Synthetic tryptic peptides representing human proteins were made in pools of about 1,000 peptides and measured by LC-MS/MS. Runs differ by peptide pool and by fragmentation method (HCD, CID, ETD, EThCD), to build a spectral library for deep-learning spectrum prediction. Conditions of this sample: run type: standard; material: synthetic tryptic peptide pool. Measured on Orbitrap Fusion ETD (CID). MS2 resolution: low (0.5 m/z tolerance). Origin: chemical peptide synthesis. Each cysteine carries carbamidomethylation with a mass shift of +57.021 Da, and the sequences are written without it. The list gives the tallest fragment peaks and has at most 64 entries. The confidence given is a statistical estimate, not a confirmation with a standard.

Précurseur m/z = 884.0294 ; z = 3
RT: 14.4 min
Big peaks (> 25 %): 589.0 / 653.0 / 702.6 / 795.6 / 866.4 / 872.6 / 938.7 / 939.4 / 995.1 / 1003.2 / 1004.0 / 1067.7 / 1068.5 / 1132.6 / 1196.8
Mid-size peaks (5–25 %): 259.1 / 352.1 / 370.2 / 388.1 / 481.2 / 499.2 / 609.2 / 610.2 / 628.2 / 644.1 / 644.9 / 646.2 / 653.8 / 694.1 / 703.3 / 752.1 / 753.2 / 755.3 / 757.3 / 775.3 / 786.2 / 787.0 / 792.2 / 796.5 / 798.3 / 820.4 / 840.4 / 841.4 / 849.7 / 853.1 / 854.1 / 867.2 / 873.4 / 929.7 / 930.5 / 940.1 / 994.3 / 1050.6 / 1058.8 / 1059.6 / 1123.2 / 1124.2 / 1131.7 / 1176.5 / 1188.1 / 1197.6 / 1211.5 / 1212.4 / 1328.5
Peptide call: EEEEEENGDSVVQNNNTSQM[+15.9949]SHK
P(correct): 99%
Chemical formula: C102H160N32O49S
Monoisotopic mass: 2649.0733 Da
Precursor mass error: -2.6 ppm
Share of listed intensity explained: 48%
Neutral mass: 2649.066 Da
Order not shown by the fragments: N7-G8, N14-K23
Assignments: 259.1: b2+; 370.2: b3-H2O+; 388.1: b3+; 499.2: b4-H2O+; 589.0: y10++; 628.2: b5-H2O+ or y5-H2O+; 653.0: y11++; 702.6: y12++; 752.1: y13++; 755.3: y20+++; 757.3: b6-H2O+; 775.3: b6+; 795.6: y14++; 798.3: y21+++; 853.1: y15++; 938.7: y17++; 1003.2: y18++ or b18++; 1067.7: y19++; 1131.7: b20-H2O++ or y20++; 1176.5: y10+; 1196.8: y21++; 1328.5: b12-H2O+